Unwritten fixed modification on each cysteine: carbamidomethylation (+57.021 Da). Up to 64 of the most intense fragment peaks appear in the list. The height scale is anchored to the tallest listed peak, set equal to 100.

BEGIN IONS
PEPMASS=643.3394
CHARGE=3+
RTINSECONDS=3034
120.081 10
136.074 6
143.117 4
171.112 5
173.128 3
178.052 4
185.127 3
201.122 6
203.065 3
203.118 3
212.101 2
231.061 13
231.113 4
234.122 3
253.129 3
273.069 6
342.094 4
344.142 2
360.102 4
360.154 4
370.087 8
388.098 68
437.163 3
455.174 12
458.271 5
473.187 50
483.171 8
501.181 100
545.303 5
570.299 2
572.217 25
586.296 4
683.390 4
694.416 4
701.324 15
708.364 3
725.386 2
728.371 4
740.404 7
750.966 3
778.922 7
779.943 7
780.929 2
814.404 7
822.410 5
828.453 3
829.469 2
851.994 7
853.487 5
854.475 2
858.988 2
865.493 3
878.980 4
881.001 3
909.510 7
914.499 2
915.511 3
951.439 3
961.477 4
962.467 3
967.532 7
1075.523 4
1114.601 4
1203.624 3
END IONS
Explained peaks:
| m/z | ion |
|---|---|
| 120.081 | b2-NH3++ |
| 136.074 | imm(Y) |
| 570.299 | b5 |
| 586.296 | y4 |
| 683.390 | b6 |
| 701.324 | y5 |
| 740.404 | b7 |
| 814.404 | y6 |
| 853.487 | b8 |
| 961.477 | y7 |
| 967.532 | b9 |
| 1075.523 | y8 |
| 1114.601 | b10 |
Proposed peptides: {"VRNEAIGLNFIDTYFR": "99%"}
Modifications: none
Chemical formula: C88H134N24O25
Monoisotopic mass: 1926.9952 Da
Intensity explained: 15%
Cleavages seen: 8 of 15
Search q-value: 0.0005

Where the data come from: The digest was prepared with trypsin. Fragmentation by HCD; spectra measured on LTQ Orbitrap Elite.